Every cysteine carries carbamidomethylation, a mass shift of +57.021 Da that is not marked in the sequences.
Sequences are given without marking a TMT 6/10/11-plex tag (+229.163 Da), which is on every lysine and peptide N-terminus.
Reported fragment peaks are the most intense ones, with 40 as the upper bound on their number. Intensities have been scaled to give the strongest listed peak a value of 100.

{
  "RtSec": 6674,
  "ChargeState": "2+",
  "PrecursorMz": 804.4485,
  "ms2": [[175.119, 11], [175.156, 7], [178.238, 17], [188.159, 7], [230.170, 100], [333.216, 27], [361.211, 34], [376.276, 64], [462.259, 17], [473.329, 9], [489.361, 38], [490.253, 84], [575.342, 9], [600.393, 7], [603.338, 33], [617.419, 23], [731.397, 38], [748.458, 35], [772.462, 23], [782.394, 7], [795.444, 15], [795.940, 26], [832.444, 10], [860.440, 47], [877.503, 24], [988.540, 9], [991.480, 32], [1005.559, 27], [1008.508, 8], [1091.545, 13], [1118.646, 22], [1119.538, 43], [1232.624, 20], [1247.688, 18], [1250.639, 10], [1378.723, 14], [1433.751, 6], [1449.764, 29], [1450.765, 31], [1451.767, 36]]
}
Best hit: MELQEMQLK
Reliability: 50%
Competing matches: MEIQEMQLK (50%)
Precursor neutral mass: 1606.882 Da
Explained peaks, taking the likeliest candidate: 230.170 = tag ion | 333.216 = a1 | 361.211 = b1 | 376.276 = y1 | 462.259 = a2 | 489.361 = y2 | 490.253 = b2 | 575.342 = a3 | 600.393 = y3-NH3 | 603.338 = b3 | 617.419 = y3 | 731.397 = b4 | 748.458 = y4 | 795.444 = prec-H2O^2 | 795.940 = prec-NH3^2 | 832.444 = a5 | 860.440 = b5 | 877.503 = y5 | 988.540 = y6-NH3 | 991.480 = b6 | 1005.559 = y6 | 1091.545 = a7 | 1118.646 = y7 | 1119.538 = b7 | 1232.624 = b8 | 1247.688 = y8

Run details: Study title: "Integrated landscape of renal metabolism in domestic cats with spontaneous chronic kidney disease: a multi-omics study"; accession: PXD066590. Sample: Felis catus. Recorded for this sample: material: kidney cortex. Cleavage enzyme: trypsin. MS/MS acquired on Orbitrap Fusion Lumos.